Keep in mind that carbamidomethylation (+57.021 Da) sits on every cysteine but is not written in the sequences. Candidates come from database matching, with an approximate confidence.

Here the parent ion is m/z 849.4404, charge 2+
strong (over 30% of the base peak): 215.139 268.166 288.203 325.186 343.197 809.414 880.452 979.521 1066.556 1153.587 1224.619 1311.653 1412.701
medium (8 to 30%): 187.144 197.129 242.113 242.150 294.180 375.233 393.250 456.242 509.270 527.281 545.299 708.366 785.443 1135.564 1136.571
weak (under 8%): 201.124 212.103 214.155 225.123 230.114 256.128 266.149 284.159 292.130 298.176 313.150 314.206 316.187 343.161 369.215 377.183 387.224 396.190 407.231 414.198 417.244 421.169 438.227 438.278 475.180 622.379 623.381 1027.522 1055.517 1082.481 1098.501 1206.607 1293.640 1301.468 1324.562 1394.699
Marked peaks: y7 at 880.452; y12 at 1311.653; y11 at 1224.619; y9 at 1066.556; y13 at 1412.701; b3-18 at 268.166; y6 at 809.414; y2 at 288.203; y8 at 979.521; int TL at 215.139; y5 at 708.366; int TL-28 at 187.144; int TL-18 at 197.129; b6-18 at 527.281; b12-18 M+1 at 1136.571; b5-18 at 456.242; b12-18 at 1135.564; b4-18 at 369.215; int TLT at 316.187; b4 at 387.224; y13-18 at 1394.699; y12-18 at 1293.640; int TLT-18 at 298.176; y3 at 417.244; int YQ at 292.130; int YQE at 421.169; y11-18 at 1206.607
Best match: ATLTSASSVATYQELR
Conf.: 99%
Other possibilities: none close
Mods: none
Elemental formula: C72H120N20O27
Bond coverage: 10 of 15
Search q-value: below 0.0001
Order not fixed by the main ion series: A1-L3, A6-S7, Y12-Q13, L15-R16

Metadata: Sample origin: Leishmania mexicana MHOM/GT/2001/U1103. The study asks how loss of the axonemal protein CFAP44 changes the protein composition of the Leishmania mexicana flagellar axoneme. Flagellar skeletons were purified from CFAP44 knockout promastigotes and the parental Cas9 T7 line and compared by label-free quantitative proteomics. Promastigotes extracted with 1% octylglucoside, then 1M NaCl; flagellar skeletons purified by sucrose gradient centrifugation; FASP tryptic digestion; LC-MS/MS on Q Exactive; label-free quantitation (SINQ). Conditions of this sample: strain: MHOM/GT/2001/U1103 Cas9 T7; material: flagellar skeletons (axonemes) of promastigotes; genotype: parental (Cas9 T7); extract: detergent- and salt-insoluble flagellar skeleton fraction. Enzyme: trypsin. Peptides were fragmented with HCD and the spectra were recorded on Q Exactive.